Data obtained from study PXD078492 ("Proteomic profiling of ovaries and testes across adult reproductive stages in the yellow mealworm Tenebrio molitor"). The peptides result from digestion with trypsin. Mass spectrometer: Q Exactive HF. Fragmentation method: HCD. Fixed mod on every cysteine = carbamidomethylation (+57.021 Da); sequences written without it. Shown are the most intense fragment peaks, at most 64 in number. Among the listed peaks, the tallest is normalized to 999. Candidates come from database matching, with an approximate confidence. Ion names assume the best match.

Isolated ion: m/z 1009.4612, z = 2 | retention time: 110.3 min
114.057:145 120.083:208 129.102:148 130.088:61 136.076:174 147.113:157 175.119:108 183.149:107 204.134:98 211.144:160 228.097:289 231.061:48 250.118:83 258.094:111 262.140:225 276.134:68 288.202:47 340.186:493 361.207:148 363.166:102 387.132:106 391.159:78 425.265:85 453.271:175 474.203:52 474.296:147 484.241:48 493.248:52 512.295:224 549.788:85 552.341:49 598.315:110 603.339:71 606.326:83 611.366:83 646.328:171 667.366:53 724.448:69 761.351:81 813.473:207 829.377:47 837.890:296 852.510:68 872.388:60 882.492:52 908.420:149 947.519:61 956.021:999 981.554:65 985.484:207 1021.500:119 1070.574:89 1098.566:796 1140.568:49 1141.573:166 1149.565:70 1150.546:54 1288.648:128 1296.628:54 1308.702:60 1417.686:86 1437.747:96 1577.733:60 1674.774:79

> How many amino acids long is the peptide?
Residues: 16.

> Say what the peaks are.
y1 (175.119), y2 (288.202), y3 (425.265), y4 (512.295), y5 (611.366), y6 (724.448), y7 (852.510), y8 (981.554), y9 (1141.573), y10 (1288.648), y11 (1417.686), y12 (1577.733), y13 (1674.774), y13^2 (837.890), b2 (231.061), y13-NH3^2 (829.377), int. PCE (387.132), immonium F (120.083)

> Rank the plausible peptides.
DDLPCEFCEQLVSHLR
Confidence: 0.99